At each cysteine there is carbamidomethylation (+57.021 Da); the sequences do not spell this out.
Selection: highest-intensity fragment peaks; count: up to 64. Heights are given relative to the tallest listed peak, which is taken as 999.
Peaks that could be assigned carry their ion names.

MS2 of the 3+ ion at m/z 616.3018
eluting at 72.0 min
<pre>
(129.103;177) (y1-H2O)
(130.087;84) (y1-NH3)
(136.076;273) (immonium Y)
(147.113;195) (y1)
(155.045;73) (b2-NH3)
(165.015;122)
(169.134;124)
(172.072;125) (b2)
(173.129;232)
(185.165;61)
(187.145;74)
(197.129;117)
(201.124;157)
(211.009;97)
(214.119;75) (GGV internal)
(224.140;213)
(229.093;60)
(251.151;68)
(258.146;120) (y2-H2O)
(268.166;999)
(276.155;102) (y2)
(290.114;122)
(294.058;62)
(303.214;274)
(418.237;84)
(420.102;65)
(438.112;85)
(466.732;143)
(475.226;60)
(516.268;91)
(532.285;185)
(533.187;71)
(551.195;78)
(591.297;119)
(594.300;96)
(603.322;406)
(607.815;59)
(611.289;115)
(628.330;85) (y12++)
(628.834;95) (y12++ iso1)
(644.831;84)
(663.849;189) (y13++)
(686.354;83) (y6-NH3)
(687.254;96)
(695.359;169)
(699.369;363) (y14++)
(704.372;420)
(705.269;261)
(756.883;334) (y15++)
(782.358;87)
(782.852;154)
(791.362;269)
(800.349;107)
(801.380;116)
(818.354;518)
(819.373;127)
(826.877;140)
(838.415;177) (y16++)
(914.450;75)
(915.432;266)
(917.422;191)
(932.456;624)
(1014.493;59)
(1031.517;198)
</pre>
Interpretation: GNYDAAQRGPGGVWAAEK
Match probability: 90%
PTMs: none | Molecular formula: C80H119N25O26 | Theoretical neutral mass: 1845.8758 Da | Precursor mass error: +4.2 ppm | Explained intensity: 23% | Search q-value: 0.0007

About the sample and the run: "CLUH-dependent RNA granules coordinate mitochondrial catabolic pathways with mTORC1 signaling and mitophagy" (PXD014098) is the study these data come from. The biological material was derived from Mus musculus. Protease: trypsin. Instrument: Q Exactive (fragmentation by HCD).